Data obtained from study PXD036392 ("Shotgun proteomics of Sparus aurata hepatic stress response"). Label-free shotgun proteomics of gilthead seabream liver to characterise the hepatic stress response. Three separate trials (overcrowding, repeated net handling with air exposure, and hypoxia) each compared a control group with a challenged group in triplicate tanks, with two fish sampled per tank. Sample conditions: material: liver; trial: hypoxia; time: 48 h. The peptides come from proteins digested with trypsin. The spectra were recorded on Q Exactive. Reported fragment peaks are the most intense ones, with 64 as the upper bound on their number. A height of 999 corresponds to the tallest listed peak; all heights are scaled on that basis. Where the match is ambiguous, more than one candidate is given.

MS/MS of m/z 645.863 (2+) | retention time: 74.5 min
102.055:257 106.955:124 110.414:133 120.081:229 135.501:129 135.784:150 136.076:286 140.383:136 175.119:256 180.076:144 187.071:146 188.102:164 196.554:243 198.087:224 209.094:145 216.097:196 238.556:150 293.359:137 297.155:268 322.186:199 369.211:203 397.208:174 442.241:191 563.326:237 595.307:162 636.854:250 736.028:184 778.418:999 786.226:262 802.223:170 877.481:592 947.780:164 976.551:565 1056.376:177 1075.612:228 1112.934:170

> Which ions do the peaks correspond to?
778.418: y6
877.481: y7
976.551: y8
297.155: b3-H2O
175.119: y1
636.854: parent-H2O++
563.326: y4
120.081: imm F
1075.612: y9
198.087: b2-H2O
322.186: y2
216.097: b2
397.208: b4-NH3
188.102: a2

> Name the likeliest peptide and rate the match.
QSVVVSQQLFR
Match confidence: confident

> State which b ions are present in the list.
b2.

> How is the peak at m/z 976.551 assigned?
Peak m/z 976.551 -> y8: the last 8 residues (VVSQQLFR), charge 1+.

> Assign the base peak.
m/z: 778.418 | Ion: y6 | Description: the last 6 residues (SQQLFR), charge 1+

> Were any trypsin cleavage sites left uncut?
None present.